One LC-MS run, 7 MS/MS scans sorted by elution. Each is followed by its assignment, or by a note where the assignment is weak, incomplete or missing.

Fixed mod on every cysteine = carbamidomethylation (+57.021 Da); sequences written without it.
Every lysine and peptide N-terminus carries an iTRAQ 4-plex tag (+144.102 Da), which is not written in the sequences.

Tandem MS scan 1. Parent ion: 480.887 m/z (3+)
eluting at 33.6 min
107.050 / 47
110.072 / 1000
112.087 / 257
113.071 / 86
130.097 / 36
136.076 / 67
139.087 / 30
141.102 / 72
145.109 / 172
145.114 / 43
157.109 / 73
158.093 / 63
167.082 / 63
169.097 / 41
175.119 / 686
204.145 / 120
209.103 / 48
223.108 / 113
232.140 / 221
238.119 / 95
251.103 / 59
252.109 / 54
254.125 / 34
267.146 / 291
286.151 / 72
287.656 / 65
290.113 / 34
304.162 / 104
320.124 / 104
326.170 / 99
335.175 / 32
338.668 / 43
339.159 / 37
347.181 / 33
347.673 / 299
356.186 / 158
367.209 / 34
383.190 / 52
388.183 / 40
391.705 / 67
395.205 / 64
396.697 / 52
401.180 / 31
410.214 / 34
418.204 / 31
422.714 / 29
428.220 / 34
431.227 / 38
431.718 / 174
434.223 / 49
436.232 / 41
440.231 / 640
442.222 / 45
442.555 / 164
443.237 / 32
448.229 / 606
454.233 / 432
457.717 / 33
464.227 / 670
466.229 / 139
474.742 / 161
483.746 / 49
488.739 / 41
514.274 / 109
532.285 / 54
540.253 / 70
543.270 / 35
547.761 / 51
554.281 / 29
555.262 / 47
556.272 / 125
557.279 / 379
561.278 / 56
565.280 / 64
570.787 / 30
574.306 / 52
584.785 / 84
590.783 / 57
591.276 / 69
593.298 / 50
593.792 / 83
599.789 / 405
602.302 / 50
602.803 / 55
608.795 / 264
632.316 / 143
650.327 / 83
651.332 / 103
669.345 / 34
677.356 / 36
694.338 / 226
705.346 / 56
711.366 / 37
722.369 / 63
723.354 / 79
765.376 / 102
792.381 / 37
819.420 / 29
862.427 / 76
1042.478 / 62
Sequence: SYS(ph)PAHNRER (99%)
Mods: phosphorylation on S3
Explained intensity: 62%
Bond coverage: 8 of 9
Interpreted peaks: 175.119: y1, 304.162: y2, 574.306: y4, 287.656: y4^2+, 711.366: y5, 356.186: y5^2+, 391.705: y6^2+, 440.231: y7^2+, 232.140: b1, 395.205: b2, 157.109: y1-18, 158.093: y1-17, 286.151: y2-18, 443.237: y3-17, 557.279: y4-17, 694.338: y5-17, 347.181: y5-18^2+, 347.673: y5-17^2+, 765.376: y6-17, 383.190: y6-17^2+, 862.427: y7-17, 431.227: y7-18^2+, 431.718: y7-17^2+, 474.742: y8-98^2+, 556.272: y9-98^2+, 464.227: b3-98, 561.278: b4-98, 632.316: b5-98, 584.785: b9-98^2+, 204.145: a1, 367.209: a2, 448.229: precursor-98^3+, 141.102: int PA-28, 169.097: int PA, 209.103: int AH, 252.109: int HN, 705.346: int PAHNRE, 110.072: Imm-H, 112.087: Imm-R-17, 136.076: Imm-Y, 145.109: cleaved tag

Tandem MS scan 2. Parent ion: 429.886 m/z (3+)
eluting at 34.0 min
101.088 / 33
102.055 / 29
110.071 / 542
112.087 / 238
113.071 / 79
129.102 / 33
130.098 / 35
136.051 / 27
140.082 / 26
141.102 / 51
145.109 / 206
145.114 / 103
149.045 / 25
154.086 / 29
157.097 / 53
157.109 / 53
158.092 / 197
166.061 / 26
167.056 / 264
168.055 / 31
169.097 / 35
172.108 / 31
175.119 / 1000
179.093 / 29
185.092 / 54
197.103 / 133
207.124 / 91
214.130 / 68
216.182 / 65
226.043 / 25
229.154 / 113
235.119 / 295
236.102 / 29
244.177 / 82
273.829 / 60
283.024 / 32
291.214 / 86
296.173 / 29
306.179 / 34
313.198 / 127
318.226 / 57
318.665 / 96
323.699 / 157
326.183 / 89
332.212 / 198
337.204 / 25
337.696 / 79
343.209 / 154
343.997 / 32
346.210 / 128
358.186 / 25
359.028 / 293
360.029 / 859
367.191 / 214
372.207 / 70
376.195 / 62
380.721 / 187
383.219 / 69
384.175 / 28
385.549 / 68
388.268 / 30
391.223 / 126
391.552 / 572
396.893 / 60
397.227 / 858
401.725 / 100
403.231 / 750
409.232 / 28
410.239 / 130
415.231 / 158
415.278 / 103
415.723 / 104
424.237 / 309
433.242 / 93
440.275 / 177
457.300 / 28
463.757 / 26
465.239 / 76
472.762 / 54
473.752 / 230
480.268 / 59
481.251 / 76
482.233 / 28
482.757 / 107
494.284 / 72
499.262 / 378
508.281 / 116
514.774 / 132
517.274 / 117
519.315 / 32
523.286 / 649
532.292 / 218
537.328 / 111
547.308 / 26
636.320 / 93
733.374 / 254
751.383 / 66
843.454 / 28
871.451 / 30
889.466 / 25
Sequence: VGRPHS(ph)SPAR (70%); VGRPHSS(ph)PAR (30%)
Same sequence; the site is what is uncertain.
Interpreted peaks (best match): 175.119: y1, 343.209: y3, 172.108: y3^2+, 244.177: b1, 457.300: b3, 229.154: b3^2+, 346.210: b5^2+, 157.109: y1-18, 158.092: y1-17, 326.183: y3-17, 499.262: y5-98, 636.320: y6-98, 318.665: y6-98^2+, 733.374: y7-98, 367.191: y7-98^2+, 473.752: y9-98^2+, 440.275: b3-17, 537.328: b4-17, 337.204: b5-18^2+, 337.696: b5-17^2+, 380.721: b6-98^2+, 424.237: b7-98^2+, 472.762: b8-98^2+, 508.281: b9-98^2+, 216.182: a1, 397.227: precursor-98^3+, 141.102: int PA-28, 157.097: int SP-28, 169.097: int PA, 185.092: int SP, 207.124: int PH-28, 214.130: int GR, 235.119: int PH, 391.223: int RPH, 110.071: Imm-H, 112.087: Imm-R-17, 145.109: cleaved tag

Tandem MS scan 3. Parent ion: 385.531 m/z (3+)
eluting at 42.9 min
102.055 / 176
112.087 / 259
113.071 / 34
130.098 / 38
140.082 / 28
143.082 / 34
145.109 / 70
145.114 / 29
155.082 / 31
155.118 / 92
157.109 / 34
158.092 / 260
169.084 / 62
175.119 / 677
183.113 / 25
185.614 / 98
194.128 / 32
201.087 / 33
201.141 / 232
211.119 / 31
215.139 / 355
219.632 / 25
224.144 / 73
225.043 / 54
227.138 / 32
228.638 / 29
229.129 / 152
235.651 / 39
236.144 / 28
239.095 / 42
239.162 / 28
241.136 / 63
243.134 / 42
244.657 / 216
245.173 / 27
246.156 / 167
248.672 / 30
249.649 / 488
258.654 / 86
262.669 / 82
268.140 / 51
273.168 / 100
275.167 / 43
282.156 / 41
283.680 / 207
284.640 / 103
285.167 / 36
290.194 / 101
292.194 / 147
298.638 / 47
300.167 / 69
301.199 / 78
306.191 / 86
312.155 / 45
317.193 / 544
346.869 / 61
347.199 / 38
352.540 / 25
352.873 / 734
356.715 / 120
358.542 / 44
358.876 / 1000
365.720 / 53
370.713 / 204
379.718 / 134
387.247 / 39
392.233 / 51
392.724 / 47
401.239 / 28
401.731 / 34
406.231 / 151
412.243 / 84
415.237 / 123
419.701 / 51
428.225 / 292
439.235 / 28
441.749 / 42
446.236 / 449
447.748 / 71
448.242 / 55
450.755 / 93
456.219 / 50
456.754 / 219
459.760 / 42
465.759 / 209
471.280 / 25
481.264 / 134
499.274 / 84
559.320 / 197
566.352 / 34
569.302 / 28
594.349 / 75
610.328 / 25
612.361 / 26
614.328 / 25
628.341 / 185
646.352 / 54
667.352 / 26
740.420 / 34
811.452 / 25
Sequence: QRS(ph)LEAAR (99%)
Mods: phosphorylation on S3
Explained intensity: 53%
Bond coverage: 7 of 7
Interpreted peaks: 175.119: y1, 246.156: y2, 317.193: y3, 446.236: y4, 559.320: y5, 273.168: b1, 215.139: b2^2+, 298.638: b3^2+, 419.701: b5^2+, 157.109: y1-18, 158.092: y1-17, 229.129: y2-17, 300.167: y3-17, 428.225: y4-18, 628.341: y6-98, 392.724: y7-98^2+, 412.243: b2-17, 249.649: b3-98^2+, 306.191: b4-98^2+, 740.420: b5-98, 370.713: b5-98^2+, 811.452: b6-98, 406.231: b6-98^2+, 441.749: b7-98^2+, 245.173: a1, 352.873: precursor-98^3+, 143.082: int AA, 201.087: int EA, 243.134: int LE, 102.055: Imm-E, 112.087: Imm-R-17, 145.109: cleaved tag

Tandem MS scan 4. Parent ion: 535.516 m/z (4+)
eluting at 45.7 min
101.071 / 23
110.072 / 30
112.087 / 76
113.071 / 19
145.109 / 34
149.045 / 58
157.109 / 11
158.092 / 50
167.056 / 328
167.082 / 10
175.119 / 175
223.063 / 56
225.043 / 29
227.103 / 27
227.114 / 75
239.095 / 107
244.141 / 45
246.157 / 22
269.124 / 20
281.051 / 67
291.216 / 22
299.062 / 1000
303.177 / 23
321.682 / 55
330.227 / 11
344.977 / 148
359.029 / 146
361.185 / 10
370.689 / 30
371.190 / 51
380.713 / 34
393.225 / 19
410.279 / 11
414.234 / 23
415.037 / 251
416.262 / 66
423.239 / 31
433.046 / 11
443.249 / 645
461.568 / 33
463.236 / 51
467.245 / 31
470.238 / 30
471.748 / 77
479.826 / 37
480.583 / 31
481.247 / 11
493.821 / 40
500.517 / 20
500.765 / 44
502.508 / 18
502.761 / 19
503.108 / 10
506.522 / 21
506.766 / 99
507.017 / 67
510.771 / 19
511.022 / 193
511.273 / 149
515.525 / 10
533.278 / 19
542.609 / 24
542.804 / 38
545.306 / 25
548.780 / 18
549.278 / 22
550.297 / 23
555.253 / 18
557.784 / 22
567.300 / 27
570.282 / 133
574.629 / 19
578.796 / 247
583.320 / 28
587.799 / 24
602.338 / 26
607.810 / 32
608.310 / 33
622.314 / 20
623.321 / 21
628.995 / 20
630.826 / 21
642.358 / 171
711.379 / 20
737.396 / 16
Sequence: ARTES(ph)RDVDSRPEIQR (90%); ART(ph)ESRDVDSRPEIQR (5%)
Same sequence; the site is what is uncertain.
Mods: phosphorylation on S5
Explained intensity: 39%
Bond coverage: 10 of 15
Interpreted peaks (best match): 175.119: y1, 303.177: y2, 416.262: y3, 545.306: y4, 642.358: y5, 321.682: y5^2+, 443.249: y7^2+, 500.765: y8^2+, 550.297: y9^2+, 607.810: y10^2+, 602.338: b4, 157.109: y1-18, 158.092: y1-17, 414.234: b6-98^2+, 471.748: b7-98^2+, 578.796: b9-98^2+, 622.314: b10-98^2+, 511.022: precursor-98^4+, 371.190: int EIQ, 470.238: int SRPE, 101.071: Imm-Q, 112.087: Imm-R-17, 145.109: cleaved tag, 511.273: precursor-98^4+ isotope, 608.310: y10^2+ isotope

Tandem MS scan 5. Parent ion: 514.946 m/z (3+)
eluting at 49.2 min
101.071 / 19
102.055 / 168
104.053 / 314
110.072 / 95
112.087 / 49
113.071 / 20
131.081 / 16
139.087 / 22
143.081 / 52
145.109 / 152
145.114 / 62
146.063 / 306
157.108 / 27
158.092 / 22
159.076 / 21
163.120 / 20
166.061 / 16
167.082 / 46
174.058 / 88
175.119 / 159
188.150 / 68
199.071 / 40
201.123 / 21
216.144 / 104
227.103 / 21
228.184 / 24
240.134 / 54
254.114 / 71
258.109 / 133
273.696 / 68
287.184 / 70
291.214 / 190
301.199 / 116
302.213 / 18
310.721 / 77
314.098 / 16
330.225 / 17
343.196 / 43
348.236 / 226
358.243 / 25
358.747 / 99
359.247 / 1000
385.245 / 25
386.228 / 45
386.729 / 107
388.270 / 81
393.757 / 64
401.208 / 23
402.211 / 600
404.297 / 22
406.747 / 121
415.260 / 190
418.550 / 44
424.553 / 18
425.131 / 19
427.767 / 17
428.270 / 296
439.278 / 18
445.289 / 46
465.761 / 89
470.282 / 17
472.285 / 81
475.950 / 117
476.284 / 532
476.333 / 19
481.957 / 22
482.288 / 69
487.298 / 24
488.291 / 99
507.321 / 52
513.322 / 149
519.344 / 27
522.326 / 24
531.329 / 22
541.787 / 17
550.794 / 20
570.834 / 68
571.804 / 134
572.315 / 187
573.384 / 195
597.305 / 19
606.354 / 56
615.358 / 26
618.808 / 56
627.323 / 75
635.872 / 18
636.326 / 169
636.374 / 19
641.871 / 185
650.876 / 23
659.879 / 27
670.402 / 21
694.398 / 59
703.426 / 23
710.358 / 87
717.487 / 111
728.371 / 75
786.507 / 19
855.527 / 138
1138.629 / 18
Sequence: AADLGSS(ph)PKGK (98%)
Mods: phosphorylation on S7
Explained intensity: 34%
Bond coverage: 8 of 10
Interpreted peaks: 291.214: y1, 348.236: y2, 310.721: y3^2+, 717.487: y4, 359.247: y4^2+, 216.144: b1, 287.184: b2, 402.211: b3, 572.315: b5, 330.225: y2-18, 786.507: y5-98, 393.757: y5-98^2+, 522.326: y8-98^2+, 615.358: y10-98^2+, 728.371: b7-98, 188.150: a1, 482.288: precursor-98^3+, 145.109: cleaved tag

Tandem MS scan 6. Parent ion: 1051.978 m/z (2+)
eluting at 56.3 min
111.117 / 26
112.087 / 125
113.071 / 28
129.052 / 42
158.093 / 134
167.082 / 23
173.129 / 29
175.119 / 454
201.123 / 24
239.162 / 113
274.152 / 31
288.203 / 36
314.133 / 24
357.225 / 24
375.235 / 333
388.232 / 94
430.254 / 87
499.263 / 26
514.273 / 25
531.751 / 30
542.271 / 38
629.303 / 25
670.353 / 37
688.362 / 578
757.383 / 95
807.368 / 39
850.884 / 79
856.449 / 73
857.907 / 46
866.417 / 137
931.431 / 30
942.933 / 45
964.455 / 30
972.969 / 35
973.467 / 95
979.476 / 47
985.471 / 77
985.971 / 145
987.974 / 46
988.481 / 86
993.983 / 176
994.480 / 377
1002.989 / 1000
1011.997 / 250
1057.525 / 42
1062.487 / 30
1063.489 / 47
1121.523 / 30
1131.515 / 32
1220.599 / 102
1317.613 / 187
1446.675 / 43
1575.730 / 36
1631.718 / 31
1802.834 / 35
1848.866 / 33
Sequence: ERESSTNNSVS(ph)PSESLR (99%)
Mods: phosphorylation on S11
Explained intensity: 62%
Bond coverage: 7 of 16
Interpreted peaks: 175.119: y1, 288.203: y2, 375.235: y3, 688.362: y6, 274.152: b1, 430.254: b2, 1062.487: b8, 531.751: b8^2+, 158.093: y1-17, 357.225: y3-18, 670.353: y6-18, 757.383: y7-98, 856.449: y8-98, 1057.525: y10-98, 1446.675: y14-98, 1575.730: y15-98, 866.417: y16-98^2+, 542.271: b3-17, 629.303: b4-17, 931.431: b7-17, 1131.515: b9-18, 1317.613: b11-98, 1002.989: precursor-98^2+, 173.129: int SL-28, 201.123: int SL, 314.133: int PSE, 112.087: Imm-R-17

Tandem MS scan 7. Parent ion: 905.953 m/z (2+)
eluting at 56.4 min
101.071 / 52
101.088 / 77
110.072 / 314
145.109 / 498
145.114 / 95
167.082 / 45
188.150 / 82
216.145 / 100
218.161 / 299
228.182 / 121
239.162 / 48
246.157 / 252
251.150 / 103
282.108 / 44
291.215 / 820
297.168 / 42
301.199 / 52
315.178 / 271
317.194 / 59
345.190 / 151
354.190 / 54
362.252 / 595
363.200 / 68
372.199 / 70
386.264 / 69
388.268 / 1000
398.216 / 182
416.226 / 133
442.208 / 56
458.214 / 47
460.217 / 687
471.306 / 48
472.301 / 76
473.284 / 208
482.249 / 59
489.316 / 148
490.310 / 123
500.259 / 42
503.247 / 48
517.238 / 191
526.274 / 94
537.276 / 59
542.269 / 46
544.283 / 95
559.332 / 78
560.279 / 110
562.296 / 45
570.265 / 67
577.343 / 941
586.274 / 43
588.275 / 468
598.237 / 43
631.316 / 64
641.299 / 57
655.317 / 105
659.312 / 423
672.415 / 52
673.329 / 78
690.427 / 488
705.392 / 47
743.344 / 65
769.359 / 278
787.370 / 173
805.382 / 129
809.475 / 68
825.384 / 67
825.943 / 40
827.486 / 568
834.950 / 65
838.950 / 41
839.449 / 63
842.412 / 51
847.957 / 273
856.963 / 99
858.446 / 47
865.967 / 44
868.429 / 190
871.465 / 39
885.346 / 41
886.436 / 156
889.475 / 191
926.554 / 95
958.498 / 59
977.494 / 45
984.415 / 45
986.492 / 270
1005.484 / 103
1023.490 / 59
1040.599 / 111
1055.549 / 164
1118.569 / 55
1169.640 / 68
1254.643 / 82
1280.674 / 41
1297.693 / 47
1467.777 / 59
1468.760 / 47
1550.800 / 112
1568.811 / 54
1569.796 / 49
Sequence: TS(ph)TQENVHLSQAK (75%); TST(ph)QENVHLSQAK (25%)
Same sequence; the site is what is uncertain.
Interpreted peaks (best match): 291.215: y1, 362.252: y2, 490.310: y3, 577.343: y4, 690.427: y5, 827.486: y6, 926.554: y7, 1040.599: y8, 1169.640: y9, 1297.693: y10, 246.157: b1, 885.346: b6, 984.415: b7, 472.301: y3-18, 473.284: y3-17, 559.332: y4-18, 672.415: y5-18, 809.475: y6-18, 1280.674: y10-17, 1467.777: y12-98, 315.178: b2-98, 416.226: b3-98, 544.283: b4-98, 673.329: b5-98, 787.370: b6-98, 886.436: b7-98, 1023.490: b8-98, 218.161: a1, 856.963: precursor-98^2+, 251.150: int HL, 101.071: Imm-Q, 110.072: Imm-H, 145.109: cleaved tag

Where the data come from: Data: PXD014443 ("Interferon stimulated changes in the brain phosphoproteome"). Sample origin: Mus musculus. The sample: material: primary astrocytes; extract: singly phosphorylated peptides; fraction: 2. Enzyme: trypsin. Spectra were acquired on Q Exactive.